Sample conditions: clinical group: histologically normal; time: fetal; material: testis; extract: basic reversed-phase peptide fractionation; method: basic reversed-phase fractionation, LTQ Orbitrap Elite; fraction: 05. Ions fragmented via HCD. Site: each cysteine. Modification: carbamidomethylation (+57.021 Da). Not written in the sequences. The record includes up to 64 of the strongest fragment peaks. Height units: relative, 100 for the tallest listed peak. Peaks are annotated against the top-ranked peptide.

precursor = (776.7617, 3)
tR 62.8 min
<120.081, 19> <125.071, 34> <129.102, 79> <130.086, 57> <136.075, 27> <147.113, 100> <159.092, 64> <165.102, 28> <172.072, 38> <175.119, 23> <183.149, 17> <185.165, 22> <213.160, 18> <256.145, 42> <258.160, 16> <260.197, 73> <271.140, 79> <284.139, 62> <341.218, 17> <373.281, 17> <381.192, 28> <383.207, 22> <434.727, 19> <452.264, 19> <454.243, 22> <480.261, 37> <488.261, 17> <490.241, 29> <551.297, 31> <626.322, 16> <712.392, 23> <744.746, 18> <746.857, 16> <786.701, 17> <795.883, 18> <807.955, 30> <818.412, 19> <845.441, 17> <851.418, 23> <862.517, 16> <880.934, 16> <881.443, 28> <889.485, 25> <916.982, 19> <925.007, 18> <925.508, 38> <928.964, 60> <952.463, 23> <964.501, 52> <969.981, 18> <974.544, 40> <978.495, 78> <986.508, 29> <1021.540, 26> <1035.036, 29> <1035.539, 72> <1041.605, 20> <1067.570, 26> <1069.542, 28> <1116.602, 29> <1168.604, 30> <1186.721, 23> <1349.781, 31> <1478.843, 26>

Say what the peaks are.
y1 = 147.11; y2 = 260.20; y3 = 373.28; y10 = 1186.72; y11 = 1349.78; y13^2+ = 807.96; y14^2+ = 889.49; y15^2+ = 925.01; y16^2+ = 974.54; y17^2+ = 1067.57; b3 = 381.19; b4 = 480.26; b5 = 551.30; b7 = 851.42; b8^2+ = 490.24; b15^2+ = 928.96; b16^2+ = 978.50; b17^2+ = 1035.04; y1-H2O = 129.10; y1-NH3 = 130.09; b16-NH3^2+ = 969.98; a4 = 452.26; VL-CO internal = 185.17; VL internal = 213.16; PW-CO internal = 256.15; PW internal = 284.14; PWV internal = 383.21; PWVA internal = 454.24; immonium Y = 136.08; immonium W = 159.09; y15^2+ M+1 = 925.51

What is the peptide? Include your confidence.
PPWVAYHQYYQRPIGVLLK (confidence 0.99)

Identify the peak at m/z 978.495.
Identity of m/z 978.495: b16^2+ - the first 16 residues (PPWVAYHQYYQRPIGV), charge 2+.

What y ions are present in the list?
y1, y2, y3, y10, y11, y13, y14, y15, y16 and y17.

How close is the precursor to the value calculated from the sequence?
Error +2.3 ppm vs. calculated m/z 776.7599.